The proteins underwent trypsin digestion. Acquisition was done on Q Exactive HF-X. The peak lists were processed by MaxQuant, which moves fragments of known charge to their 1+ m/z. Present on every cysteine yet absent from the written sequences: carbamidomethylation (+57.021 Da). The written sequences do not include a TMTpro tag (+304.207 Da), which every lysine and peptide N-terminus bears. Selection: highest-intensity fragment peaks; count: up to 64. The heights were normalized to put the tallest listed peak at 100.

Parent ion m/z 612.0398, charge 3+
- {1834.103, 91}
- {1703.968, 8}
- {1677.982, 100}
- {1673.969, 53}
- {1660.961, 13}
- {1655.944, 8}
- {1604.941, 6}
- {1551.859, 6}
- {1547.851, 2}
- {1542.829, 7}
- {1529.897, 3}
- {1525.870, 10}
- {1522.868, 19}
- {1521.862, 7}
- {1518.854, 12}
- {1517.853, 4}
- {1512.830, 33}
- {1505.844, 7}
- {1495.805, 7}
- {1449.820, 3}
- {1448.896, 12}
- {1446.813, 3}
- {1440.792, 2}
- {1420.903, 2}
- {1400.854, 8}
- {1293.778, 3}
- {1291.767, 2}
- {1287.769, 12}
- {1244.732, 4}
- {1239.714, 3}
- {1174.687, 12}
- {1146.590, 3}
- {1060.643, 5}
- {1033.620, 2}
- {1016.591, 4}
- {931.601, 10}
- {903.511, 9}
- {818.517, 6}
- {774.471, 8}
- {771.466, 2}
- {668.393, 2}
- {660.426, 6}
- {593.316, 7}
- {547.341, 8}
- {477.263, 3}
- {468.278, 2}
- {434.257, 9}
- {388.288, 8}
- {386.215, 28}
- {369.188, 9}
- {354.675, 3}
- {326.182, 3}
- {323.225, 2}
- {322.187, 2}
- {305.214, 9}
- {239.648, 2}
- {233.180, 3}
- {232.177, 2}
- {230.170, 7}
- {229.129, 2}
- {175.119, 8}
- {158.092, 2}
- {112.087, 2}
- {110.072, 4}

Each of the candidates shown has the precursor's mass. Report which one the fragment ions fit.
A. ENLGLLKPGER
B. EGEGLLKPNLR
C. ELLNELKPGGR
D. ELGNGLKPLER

ELLNELKPGGR, option C.

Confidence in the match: confident, 99%
Assigned peaks: {"112.087": "Imm-R-NH3", "158.092": "y1-NH3", "175.119": "y1", "305.214": "cleaved tag", "369.188": "y4-NH3", "386.215": "y4", "434.257": "b1", "547.341": "b2", "660.426": "b3", "774.471": "b4", "818.517": "y5", "903.511": "b5", "931.601": "y6", "1016.591": "b6", "1060.643": "y7", "1174.687": "y8", "1287.769": "y9", "1400.854": "y10", "1420.903": "a7", "1448.896": "b7", "1834.103": "precursor"}